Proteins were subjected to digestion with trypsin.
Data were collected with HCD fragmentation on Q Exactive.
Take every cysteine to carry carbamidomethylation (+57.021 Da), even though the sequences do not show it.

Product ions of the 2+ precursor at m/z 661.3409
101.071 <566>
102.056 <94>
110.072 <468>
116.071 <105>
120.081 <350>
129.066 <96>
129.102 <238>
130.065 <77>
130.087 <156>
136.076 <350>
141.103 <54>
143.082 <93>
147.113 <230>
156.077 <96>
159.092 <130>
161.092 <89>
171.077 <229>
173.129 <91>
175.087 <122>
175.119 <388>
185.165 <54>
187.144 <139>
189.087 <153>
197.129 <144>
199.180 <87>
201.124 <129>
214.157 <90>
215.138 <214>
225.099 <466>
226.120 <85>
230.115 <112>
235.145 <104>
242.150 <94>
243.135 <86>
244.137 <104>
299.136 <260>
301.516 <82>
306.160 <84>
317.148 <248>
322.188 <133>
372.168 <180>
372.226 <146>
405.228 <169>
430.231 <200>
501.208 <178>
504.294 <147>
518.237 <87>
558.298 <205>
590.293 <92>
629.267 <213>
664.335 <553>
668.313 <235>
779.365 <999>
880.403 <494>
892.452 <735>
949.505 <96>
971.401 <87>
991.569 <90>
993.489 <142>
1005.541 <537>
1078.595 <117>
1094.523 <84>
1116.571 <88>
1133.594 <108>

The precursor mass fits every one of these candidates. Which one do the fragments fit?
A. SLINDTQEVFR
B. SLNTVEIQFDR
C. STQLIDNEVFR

Candidate C.

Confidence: almost certain
Explained peaks: 779.37 [y6], 892.45 [y7], 101.07 [Q immonium], 664.34 [y5], 1005.54 [y8], 175.12 [y1], 120.08 [F immonium], 299.14 [b3-H2O], 317.15 [b3], 171.08 [b2-H2O], 558.30 [y9-H2O++], 430.23 [b4], 189.09 [b2], 322.19 [y2], 230.12 [internal TQ], 1133.59 [y9], 242.15 [internal QL], 102.06 [E immonium], 214.16 [internal QL-CO], 161.09 [a2], 1116.57 [y9-NH3]